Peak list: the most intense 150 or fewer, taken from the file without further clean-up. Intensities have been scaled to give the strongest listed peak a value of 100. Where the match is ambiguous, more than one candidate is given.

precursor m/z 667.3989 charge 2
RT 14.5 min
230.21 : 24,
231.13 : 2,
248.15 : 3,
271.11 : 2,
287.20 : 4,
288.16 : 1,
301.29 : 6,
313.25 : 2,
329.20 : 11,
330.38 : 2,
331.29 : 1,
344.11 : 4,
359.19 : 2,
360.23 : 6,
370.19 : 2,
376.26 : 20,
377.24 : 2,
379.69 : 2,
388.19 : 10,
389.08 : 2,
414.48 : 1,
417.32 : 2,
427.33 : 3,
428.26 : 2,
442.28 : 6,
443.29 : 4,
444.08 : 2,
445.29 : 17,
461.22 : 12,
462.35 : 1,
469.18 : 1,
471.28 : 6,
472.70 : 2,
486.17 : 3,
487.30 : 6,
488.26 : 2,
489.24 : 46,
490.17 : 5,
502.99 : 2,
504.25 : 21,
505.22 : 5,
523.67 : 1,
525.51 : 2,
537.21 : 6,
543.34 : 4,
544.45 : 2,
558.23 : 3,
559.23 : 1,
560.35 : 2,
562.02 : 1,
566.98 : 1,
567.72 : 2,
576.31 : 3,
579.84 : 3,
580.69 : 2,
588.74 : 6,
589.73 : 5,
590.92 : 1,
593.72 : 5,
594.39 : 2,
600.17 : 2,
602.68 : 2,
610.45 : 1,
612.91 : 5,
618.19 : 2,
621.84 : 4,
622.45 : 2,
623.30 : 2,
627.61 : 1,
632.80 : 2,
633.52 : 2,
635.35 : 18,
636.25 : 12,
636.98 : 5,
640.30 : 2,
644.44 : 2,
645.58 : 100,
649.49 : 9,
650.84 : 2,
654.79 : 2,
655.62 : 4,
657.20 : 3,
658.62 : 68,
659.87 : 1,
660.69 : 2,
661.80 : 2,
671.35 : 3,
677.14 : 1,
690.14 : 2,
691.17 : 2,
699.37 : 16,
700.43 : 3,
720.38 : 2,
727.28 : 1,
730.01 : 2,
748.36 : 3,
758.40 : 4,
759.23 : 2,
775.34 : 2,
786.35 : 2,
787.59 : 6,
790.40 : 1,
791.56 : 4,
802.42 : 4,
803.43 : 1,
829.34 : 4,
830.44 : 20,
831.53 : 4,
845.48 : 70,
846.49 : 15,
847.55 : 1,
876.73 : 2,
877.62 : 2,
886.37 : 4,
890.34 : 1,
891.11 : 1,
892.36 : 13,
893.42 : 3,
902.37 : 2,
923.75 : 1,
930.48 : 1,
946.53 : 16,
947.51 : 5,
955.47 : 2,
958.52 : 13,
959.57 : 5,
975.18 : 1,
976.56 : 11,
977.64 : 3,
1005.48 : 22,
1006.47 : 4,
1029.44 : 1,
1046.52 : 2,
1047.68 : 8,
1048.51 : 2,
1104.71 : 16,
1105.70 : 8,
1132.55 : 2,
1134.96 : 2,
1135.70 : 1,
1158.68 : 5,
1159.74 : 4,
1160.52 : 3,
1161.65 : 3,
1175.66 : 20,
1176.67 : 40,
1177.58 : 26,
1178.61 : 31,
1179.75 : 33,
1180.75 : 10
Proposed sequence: [TMT6plex]-GTTPLMQK[TMT6plex]
Chance of being right: 0.99
Precursor mass error: -0.6 ppm | Cleavages seen: 7 of 7 | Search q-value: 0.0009
Peak labels:
376.26 → y1+
504.25 → y2+
635.35 → y3+
748.36 → y4+
845.48 → y5+
946.53 → y6+
287.20 → b1+
388.19 → b2+
489.24 → b3+
699.37 → b5+
830.44 → b6+
958.52 → b7+
487.30 → y2-NH3+
471.28 → b3-H2O+
360.23 → a2+
461.22 → a3+
671.35 → a5+
802.42 → a6+
658.62 → precursor-H2O++
377.24 → y1+ 13C
389.08 → b2+ 13C
488.26 → y2-NH3+ 13C
490.17 → b3+ 13C
505.22 → y2+ 13C
700.43 → b5+ 13C
831.53 → b6+ 13C
846.49 → y5+ 13C
947.51 → y6+ 13C
959.57 → b7+ 13C

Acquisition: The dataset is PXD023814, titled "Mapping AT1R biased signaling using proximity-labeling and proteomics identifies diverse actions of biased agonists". The specimen is from Homo sapiens. Experimental condition: material: cells (streptavidin-enriched proximity-labeled proteins); genotype: doxycycline-inducible AT1R-APEX overexpression; extract: biotin-streptavidin enrichment; method: TMT multiplexed labeling, Orbitrap. The digesting enzyme was trypsin. The experiment used CID for fragmentation. The fragment scans are low resolution (about ±0.5 m/z).